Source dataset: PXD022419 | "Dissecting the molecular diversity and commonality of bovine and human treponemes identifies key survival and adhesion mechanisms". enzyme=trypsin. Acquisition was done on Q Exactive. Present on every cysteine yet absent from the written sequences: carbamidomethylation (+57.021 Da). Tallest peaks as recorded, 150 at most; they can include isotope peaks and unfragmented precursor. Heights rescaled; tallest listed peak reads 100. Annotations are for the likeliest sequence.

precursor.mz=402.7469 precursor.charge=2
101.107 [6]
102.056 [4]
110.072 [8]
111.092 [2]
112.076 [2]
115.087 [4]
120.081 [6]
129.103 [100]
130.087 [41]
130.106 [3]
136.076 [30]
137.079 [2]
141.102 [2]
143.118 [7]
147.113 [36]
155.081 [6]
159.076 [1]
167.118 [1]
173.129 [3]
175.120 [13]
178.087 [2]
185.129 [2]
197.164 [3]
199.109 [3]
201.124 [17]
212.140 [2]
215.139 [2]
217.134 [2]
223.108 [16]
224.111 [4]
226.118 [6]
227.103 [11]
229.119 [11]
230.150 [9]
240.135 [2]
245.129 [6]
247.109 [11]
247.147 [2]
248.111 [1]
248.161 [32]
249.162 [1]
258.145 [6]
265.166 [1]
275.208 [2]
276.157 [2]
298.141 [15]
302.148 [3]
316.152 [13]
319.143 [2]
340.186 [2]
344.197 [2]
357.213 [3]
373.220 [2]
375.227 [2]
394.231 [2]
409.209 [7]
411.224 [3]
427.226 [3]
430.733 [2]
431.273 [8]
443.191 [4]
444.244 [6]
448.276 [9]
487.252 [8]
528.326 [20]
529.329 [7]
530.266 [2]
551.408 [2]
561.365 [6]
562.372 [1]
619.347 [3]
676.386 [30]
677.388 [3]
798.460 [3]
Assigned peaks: y1 at 147.11, y2 at 248.16, y4 at 448.28, y5 at 561.37, y6 at 676.39, b3 at 357.21, b4 at 444.24, y1-18 at 129.10, y1-17 at 130.09, y2-18 at 230.15, b2-18 at 226.12, b2-17 at 227.10, b3-17 at 340.19, b4-17 at 427.23, a1 at 101.11, precursor-17^2 at 394.23, DLS-18 internal at 298.14, DLS internal at 316.15, y1-18 iso1 at 130.11, y2 iso1 at 249.16, y5 iso1 at 562.37, y6 iso1 at 677.39
Match: KDLSITK, probability 95%; KDLSLTK, probability 5%
I/L variants: identical fragment masses.
Monoisotopic mass: 803.4753 Da
Intensity explained: 56%
Measured neutral mass: 803.479 Da